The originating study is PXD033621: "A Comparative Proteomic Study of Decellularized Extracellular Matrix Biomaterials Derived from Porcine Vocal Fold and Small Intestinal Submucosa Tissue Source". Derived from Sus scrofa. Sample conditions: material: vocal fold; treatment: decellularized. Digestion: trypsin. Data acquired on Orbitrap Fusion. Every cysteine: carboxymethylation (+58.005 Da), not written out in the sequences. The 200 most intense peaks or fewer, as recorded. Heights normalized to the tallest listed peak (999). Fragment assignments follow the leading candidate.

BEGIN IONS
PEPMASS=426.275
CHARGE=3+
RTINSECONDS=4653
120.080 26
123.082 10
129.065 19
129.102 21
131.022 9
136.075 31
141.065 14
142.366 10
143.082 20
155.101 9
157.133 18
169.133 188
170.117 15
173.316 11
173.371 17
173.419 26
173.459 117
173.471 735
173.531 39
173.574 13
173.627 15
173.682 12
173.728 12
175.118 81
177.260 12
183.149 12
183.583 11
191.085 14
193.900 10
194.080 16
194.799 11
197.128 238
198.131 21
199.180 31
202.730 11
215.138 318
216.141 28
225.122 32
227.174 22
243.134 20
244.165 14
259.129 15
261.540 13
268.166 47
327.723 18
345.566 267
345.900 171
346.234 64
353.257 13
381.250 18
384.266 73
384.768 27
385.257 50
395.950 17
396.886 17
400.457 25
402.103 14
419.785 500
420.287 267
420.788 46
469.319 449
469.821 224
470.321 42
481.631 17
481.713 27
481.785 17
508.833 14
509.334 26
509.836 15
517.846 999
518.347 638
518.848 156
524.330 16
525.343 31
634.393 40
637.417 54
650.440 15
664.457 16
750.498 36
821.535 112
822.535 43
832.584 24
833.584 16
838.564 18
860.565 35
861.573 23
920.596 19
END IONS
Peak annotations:
175.118  y1 +R
385.257  y3 +PL
327.723  y5++ +LR
384.266  y6++ +I
838.564  y7 +A
419.785  y7++
469.319  y8++ +V
517.846  y9++ +P
345.566  y9+++
243.134  b2 +EL
524.330  y4-NH3
637.417  y5-NH3
750.498  y6-NH3
821.535  y7-NH3
920.596  y8-NH3
509.334  y9-NH3++
225.122  b2-H2O
215.138  a2
169.133  int PV-CO
197.128  int PV
199.180  int IL-CO
227.174  int IL
268.166  int PVA
381.250  int LPVA
198.131  int PV iso1
216.141  a2 iso1
345.900  y9+++ iso1
346.234  y9+++ iso2
384.768  y6++ iso1
420.287  y7++ iso1
420.788  y7++ iso2
469.821  y8++ iso1
470.321  y8++ iso2
509.836  y9-NH3++ iso1
518.347  y9++ iso1
518.848  y9++ iso2
822.535  y7-NH3 iso1
Assignment: ELPVAILRPLR
How sure: confident, 99%
PTMs: none | Elemental formula: C59H105N17O14 | Calculated mass: 1275.8027 Da | Share of listed intensity explained: 76% | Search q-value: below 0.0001 | Precursor neutral mass: 1275.803 Da | Residues whose order the peaks leave open: E1-L2, L7-R8, P9-L10